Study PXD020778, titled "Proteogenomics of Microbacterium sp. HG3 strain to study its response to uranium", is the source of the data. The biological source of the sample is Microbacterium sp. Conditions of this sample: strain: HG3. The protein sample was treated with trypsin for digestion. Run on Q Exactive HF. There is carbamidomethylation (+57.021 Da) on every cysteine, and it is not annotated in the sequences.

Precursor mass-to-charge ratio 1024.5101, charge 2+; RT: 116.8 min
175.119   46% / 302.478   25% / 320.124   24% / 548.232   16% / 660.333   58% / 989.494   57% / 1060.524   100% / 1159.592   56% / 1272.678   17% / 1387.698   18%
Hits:
- GDFVELDLVATIDGAEIDR (99%)
Modified residues: none; Elemental formula: C89H142N22O33; Theoretical neutral mass: 2047.0110 Da; Precursor error: -2.6 ppm; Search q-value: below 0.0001; From protein: Trigger factor (tig, A0AAD3X5Z6); Residues: 167-185; Measured neutral mass: 2047.006 Da
Fragment matches:
  175.119 y1+
  320.124 b3+
  548.232 b5+
  660.333 y6+
  989.494 y9+
  1060.524 y10+
  1159.592 y11+
  1272.678 y12+
  1387.698 y13+